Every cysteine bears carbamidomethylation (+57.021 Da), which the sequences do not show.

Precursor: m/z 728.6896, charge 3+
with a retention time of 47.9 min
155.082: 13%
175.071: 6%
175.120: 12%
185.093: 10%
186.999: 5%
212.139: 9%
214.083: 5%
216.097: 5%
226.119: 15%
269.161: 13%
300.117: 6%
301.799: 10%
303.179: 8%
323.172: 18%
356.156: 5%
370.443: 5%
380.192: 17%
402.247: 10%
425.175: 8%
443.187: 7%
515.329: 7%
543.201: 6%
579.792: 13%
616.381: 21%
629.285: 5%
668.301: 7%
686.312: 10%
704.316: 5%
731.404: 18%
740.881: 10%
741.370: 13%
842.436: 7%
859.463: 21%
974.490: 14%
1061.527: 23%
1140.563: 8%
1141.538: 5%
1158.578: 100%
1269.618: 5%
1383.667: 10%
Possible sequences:
1. SSGTGASVGPPQPSDQDTLVQR	99%
Mods: none; Theoretical neutral mass: 2183.0455 Da; Precursor error: +0.7 ppm; Intensity explained: 84%; Bond coverage: 13 of 21; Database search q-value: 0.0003; Protein's organism: Mus musculus; Order not fixed by the main ion series: G3-G9, P11-Q12
Annotated peaks:
155.082: 13% internal-GP
175.071: 6% b2
175.120: 12% y1
185.093: 10% internal-PS
186.999: 5% unassigned
212.139: 9% unassigned
214.083: 5% b3-H2O
216.097: 5% internal-GTG
226.119: 15% internal-PQ
269.161: 13% unassigned
300.117: 6% internal-PSD
301.799: 10% unassigned
303.179: 8% y2
323.172: 18% internal-PPQ
356.156: 5% unassigned
370.443: 5% unassigned
380.192: 17% internal-GPPQ
402.247: 10% y3
425.175: 8% unassigned
443.187: 7% b6-H2O
515.329: 7% y4
543.201: 6% unassigned
579.792: 13% y10²⁺
616.381: 21% y5
629.285: 5% b8-H2O
668.301: 7% unassigned
686.312: 10% b9-H2O
704.316: 5% b9
731.404: 18% y6
740.881: 10% y13²⁺
741.370: 13% unassigned
842.436: 7% y7-NH3
859.463: 21% y7
974.490: 14% y8
1061.527: 23% y9
1140.563: 8% y10-H2O
1141.538: 5% y10-NH3
1158.578: 100% y10
1269.618: 5% y11-NH3
1383.667: 10% y12

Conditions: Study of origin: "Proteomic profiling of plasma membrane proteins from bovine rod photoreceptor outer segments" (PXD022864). Species in the dataset: Bos taurus and Mus musculus. Sample details: material: retina serial section; section number: 6. Protease used: trypsin. Precursors were fragmented using HCD; instrument: Q Exactive HF.